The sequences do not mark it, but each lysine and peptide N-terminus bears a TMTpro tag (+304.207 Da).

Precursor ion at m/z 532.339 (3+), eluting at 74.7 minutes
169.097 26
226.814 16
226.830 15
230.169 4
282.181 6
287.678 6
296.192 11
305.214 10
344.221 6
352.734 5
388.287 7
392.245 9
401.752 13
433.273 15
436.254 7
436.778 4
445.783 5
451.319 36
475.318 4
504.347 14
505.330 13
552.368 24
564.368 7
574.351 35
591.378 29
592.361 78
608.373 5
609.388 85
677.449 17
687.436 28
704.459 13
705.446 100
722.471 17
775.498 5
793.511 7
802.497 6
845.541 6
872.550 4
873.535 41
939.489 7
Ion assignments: 169.097 [PA internal]; 282.181 [LPA internal]; 296.192 [y3-H2O 2+]; 305.214 [intact tag]; 352.734 [y4-H2O 2+]; 392.245 [b1]; 436.778 [y6-H2O 2+]; 445.783 [y6 2+]; 451.319 [y1]; 505.330 [b2]; 552.368 [y2]; 564.368 [a3]; 574.351 [b3-H2O]; 591.378 [y3-H2O]; 592.361 [b3]; 609.388 [y3]; 677.449 [a4]; 687.436 [b4-H2O]; 704.459 [y4-H2O]; 705.446 [b4]; 722.471 [y4]; 775.498 [y5-H2O]; 793.511 [y5]; 802.497 [b5]; 845.541 [a6]; 872.550 [y6-H2O]; 873.535 [b6]
Best match: SLSLPAIGTK - near certain
PTMs: only the fixed ones | Calculated monoisotopic mass: 1593.9951 Da | Backbone bonds with an ion: 9 of 9 | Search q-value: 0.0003 | Source protein: Riboflavin biosynthesis protein RibD (ribD, Q6MHJ9) | Position in protein: 6-15

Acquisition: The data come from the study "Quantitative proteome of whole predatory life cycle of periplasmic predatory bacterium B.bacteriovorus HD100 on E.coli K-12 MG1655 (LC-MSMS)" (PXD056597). Derived from Bdellovibrio bacteriovorus HD100. The digestion used trypsin. For these measurements the instrument was Orbitrap Fusion Lumos.